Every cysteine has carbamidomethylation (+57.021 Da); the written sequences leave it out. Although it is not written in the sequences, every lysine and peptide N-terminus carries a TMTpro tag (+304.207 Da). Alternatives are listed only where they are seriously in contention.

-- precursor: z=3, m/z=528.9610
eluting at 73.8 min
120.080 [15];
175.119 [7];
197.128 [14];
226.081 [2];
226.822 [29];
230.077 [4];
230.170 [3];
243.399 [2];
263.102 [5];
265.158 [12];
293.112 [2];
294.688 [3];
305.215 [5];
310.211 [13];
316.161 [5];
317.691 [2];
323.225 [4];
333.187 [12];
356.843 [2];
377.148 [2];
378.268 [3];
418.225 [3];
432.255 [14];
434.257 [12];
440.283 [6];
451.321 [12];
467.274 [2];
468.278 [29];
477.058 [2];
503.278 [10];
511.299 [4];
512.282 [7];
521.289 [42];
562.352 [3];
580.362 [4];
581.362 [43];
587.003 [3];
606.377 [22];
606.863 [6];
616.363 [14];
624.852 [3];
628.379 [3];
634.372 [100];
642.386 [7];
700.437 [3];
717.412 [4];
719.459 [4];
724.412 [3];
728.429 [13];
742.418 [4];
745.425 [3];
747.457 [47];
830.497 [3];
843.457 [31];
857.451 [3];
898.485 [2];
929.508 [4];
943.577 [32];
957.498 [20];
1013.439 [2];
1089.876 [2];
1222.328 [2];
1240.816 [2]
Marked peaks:
175.119  y1+ +R
333.187  y3+ +GT
432.255  y4+ +V
265.158  y5++ +P
628.379  y6+ +V
742.418  y7+ +N
857.451  y8+ +D
468.278  b1+ +Y
581.362  b2+ +L
728.429  b3+ +F
843.457  b4+ +D
957.498  b5+ +N
316.161  y3-NH3+
511.299  y5-H2O+
512.282  y5-NH3+
724.412  y7-H2O+
440.283  a1+
700.437  a3+
929.508  a5+
377.148  internal FDN
120.080  imm. F
305.215  cleaved tag
Assignment: YLFDNVPVGTR, probability 0.99
PTMs: only the fixed ones
Elemental formula: C67[13C]7H114N16[15N]2O20
Precursor error: -1.3 ppm
Intensity explained: 36%
Bond coverage: 9 of 10
Measured neutral mass: 1583.861 Da

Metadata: The protease here was trypsin. For these measurements the instrument was Orbitrap Fusion Lumos.